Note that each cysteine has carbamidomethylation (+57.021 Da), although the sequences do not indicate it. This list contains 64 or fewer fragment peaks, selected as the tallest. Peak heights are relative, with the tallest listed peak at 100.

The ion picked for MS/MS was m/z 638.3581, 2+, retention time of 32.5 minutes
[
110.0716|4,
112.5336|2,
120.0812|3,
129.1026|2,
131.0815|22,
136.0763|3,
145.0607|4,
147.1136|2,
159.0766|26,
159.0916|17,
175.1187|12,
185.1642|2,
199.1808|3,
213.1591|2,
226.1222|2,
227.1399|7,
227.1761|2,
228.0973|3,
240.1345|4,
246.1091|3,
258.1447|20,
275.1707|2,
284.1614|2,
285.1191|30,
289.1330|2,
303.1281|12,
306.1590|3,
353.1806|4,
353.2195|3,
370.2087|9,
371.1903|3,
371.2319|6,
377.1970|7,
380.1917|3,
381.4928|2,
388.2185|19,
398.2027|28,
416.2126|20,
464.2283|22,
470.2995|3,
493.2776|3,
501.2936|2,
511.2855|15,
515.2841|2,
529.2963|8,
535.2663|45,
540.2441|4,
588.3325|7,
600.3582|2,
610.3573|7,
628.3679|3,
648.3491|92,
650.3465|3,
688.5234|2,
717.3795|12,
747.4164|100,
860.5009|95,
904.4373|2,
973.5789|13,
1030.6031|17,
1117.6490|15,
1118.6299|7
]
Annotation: y1 (175.1187), y2 (306.1590), y3 (377.1970), y4 (464.2283), y5 (535.2663), y6 (648.3491), y7 (747.4164), y8 (860.5009), y9 (973.5789), y10 (1030.6031), y11 (1117.6490), b2 (159.0766), b3 (246.1091), b4 (303.1281), b5 (416.2126), b6 (529.2963), b7 (628.3679), y2-NH3 (289.1330), b3-H2O (228.0973), b4-H2O (285.1191), b5-H2O (398.2027), b6-H2O (511.2855), b7-H2O (610.3573), a2 (131.0815), a5 (388.2185), int SG (145.0607), int LV-CO (185.1642), int LL-CO (199.1808), int LV (213.1591), int LL (227.1761), int SGL-H2O (240.1345), int SGL (258.1447)
Best candidate: SASGLLVLASAMR
Chance of being right: 99%
Mods: none
Calculated monoisotopic mass: 1274.7017 Da
Mass error: -0.0 ppm
Share of listed intensity explained: 84%
Backbone bonds with an ion: 11 of 12
Protein match: Dynein axonemal assembly factor 5 (DNAAF5, Q86Y56)
Position in protein: 449-461
Species: Homo sapiens
Precursor neutral mass: 1274.702 Da

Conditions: Organism(s): Homo sapiens. The fragmentation method was HCD.